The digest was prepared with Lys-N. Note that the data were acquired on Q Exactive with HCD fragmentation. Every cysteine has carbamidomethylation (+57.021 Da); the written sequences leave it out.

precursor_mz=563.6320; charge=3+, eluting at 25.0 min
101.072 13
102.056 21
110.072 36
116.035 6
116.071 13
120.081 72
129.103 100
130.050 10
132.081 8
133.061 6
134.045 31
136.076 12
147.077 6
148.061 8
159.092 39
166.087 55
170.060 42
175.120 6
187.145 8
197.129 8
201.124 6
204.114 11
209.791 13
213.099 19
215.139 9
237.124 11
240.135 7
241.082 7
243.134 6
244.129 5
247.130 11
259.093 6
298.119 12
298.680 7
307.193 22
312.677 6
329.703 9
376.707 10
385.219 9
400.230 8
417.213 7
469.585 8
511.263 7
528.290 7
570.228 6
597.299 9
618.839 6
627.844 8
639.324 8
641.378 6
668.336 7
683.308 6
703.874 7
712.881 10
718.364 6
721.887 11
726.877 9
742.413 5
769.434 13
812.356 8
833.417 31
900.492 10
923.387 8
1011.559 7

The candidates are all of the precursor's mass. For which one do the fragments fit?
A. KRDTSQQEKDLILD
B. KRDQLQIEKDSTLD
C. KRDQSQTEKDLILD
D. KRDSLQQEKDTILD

B, peptide KRDQLQIEKDSTLD.

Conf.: 0.99
What each peak is: y1 at 134.045 | imm. E at 102.056 | imm. Q at 101.072 | b6 at 769.434 | y2 at 247.130 | b12(2+) at 721.887 | b6-NH3(2+) at 376.707 | b12-H2O(2+) at 712.881 | b6(2+) at 385.219 | b10(2+) at 627.844 | b3 at 400.230 | b8 at 1011.559 | b4 at 528.290 | b4-NH3 at 511.263 | b5 at 641.378 | b5-NH3(2+) at 312.677 | y1-H2O at 116.035 | b10-H2O(2+) at 618.839